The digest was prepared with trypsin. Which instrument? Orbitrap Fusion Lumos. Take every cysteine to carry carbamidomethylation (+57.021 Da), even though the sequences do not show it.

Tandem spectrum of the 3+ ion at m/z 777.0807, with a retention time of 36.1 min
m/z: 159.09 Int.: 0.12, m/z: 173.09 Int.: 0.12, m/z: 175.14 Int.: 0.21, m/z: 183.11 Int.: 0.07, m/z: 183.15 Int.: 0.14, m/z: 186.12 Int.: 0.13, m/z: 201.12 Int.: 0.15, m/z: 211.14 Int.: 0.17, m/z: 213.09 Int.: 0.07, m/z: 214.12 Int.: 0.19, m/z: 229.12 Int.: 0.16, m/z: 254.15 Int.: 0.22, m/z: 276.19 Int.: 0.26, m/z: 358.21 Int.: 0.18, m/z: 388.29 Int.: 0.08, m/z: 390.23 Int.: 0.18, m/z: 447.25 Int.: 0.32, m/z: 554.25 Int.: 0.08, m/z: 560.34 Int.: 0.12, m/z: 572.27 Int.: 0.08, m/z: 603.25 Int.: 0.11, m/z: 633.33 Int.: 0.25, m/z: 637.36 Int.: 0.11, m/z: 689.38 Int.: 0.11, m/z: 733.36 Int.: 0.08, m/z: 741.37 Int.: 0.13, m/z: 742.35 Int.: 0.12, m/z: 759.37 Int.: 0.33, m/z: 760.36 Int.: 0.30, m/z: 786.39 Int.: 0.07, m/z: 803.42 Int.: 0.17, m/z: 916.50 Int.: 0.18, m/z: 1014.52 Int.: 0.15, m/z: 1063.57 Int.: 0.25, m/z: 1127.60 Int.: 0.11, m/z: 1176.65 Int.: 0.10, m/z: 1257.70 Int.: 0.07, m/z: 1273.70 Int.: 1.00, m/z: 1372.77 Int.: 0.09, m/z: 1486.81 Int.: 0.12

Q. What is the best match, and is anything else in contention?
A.
#1 ATVETGANVNVPLFINEGDKIK 99%

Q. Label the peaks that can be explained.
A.
173.09,b(2)
183.11,internal TV-18
183.15,internal PL-28
186.12,internal NV-28
201.12,internal TV
211.14,internal PL
214.12,internal NV
229.12,internal VE
254.15,b(3)-18
358.21,internal PLF
388.29,y(3)
560.34,y(5)
637.36,y(11)^2+
689.38,y(6)
786.39,y(7)-17
803.42,y(7)
916.50,y(8)
1063.57,y(9)
1176.65,y(10)
1273.70,y(11)
1372.77,y(12)
1486.81,y(13)